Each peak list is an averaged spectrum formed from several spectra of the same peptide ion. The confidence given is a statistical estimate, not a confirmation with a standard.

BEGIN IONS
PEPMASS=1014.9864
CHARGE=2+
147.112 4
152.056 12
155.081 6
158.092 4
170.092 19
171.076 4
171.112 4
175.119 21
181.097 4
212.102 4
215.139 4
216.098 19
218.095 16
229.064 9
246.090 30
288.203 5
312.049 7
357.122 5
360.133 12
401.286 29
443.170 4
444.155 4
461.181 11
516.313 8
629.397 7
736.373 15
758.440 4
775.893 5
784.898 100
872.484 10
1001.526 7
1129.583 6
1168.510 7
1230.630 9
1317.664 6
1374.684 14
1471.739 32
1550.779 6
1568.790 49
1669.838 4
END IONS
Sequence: NMNTPPGSTQENEIDLLR - high
Calculated mass: 2027.9582 Da
Explained intensity: 86%
Backbone bonds with an ion: 16 of 17
From protein: Tyrosine-protein kinase etk (etk, P38134)
Location: 5-22
Protein's organism: Escherichia coli
Order taken from the database: N1-M2
Annotated peaks: 155.081: internal-PG, 158.092: y1-NH3, 175.119: y1, 216.098: internal-NT, 218.095: a2, 229.064: b2-NH3, 246.090: b2, 288.203: y2, 360.133: b3, 401.286: y3, 443.170: b4-H2O, 444.155: b4-NH3, 461.181: b4, 516.313: y4, 629.397: y5, 736.373: y13 2+, 758.440: y6, 775.893: y14-H2O 2+, 784.898: y14 2+, 872.484: y7, 1001.526: y8, 1129.583: y9, 1230.630: y10, 1317.664: y11, 1374.684: y12, 1471.739: y13, 1550.779: y14-H2O, 1568.790: y14, 1669.838: y15

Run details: Biological source: Escherichia coli. Precursors were fragmented using HCD.